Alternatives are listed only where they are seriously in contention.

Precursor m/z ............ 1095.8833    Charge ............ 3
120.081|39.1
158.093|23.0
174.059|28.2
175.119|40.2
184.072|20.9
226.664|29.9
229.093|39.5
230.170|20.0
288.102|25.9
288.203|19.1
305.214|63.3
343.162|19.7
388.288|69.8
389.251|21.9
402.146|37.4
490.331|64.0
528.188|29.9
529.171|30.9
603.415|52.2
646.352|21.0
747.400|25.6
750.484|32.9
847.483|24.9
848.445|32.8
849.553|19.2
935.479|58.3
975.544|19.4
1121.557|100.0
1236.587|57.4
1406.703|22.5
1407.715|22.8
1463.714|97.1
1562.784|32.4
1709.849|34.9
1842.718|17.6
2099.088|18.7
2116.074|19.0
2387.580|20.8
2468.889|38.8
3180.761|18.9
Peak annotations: y(1) (175.119) | y(2) (288.203) | y(3) (389.251) | y(5) (646.352) | y(6) (747.400) | y(7) (848.445) | y(8) (935.479) | y(9) (1121.557) | y(10) (1236.587) | y(12) (1406.703) | y(14) (1562.784) | y(15) (1709.849) | b(1) (174.059) | b(2) (288.102) | b(3) (402.146) | b(11) (1463.714) | y(1)-NH3 (158.093) | b(5)-H2O (528.188) | b(5)-NH3 (529.171) | NN internal (229.093) | GGLD internal (343.162) | GK(+304.21) internal (490.331) | IGK(+304.21) internal (603.415) | GK(+304.21)LF internal (750.484) | immonium F (120.081) | cleaved tag (305.214) | y(12) isotope (1407.715)
Peptide: (+42.01)-MNNSGADEIGK(+304.21)LFVGGLDWSTTQETLR
ID confidence: near certain
Precursor error: -0.8 ppm; Explained intensity: 76%; Bonds covered: 16 of 26; Protein match: DAZ-associated protein 1 (DAZAP1, Q96EP5); Position in protein: 1-27; Taxon: Homo sapiens; Residues the ladder does not order: S4-K11, V14-G15, G16-L17, Q23-E24

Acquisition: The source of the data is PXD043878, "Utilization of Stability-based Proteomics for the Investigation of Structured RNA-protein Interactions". Origin (species): Homo sapiens. Experimental condition: strain: LNCaP; material: nuclear lysate. Digestion protease: trypsin. Instrument and fragmentation method: Orbitrap Exploris 480, HCD.